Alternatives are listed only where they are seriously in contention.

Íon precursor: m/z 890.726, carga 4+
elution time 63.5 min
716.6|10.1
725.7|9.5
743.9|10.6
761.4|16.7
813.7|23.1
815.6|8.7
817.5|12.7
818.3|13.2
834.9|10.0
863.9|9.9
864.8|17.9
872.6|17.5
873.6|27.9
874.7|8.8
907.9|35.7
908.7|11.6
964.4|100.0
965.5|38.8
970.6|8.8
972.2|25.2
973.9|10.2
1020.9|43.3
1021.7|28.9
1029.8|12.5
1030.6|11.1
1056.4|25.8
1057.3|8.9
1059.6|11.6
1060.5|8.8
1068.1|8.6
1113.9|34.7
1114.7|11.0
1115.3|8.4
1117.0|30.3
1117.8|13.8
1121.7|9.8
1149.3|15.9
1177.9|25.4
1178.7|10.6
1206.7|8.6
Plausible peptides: {"IVFLGGEVEDFGADAIISQLLLLDSQDPTKDIK": 0.90}
Formula: C161H259N37O53 | Calculated mass: 3558.8709 Da | Protein match: ATP-dependent Clp protease proteolytic subunit (CHLRE_12g500950v5, A8IJ60) | Neutral mass: 3558.875 Da | Order taken from the database: I1-V2, F3-V8, E9-D10, S18-K33
Assignments: 907.9: y16++, 964.4: y17++, 1020.9: y18++, 1056.4: y19++, 1113.9: y20++, 1149.3: y21++, 1177.9: y22++, 1117.0: y31+++, 815.6: b8, 1059.6: b10, 1206.7: b11, 817.5: b16++, 1060.5: b10 isotope

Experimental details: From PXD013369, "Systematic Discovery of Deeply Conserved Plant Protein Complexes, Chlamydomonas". Material from Chlamydomonas reinhardtii was analysed. Sample details: run type: fraction series; material: whole cells; fraction: 50. Proteins were digested with trypsin. Method used for fragmentation: CID. Expect fragment mass errors of up to 0.5 m/z.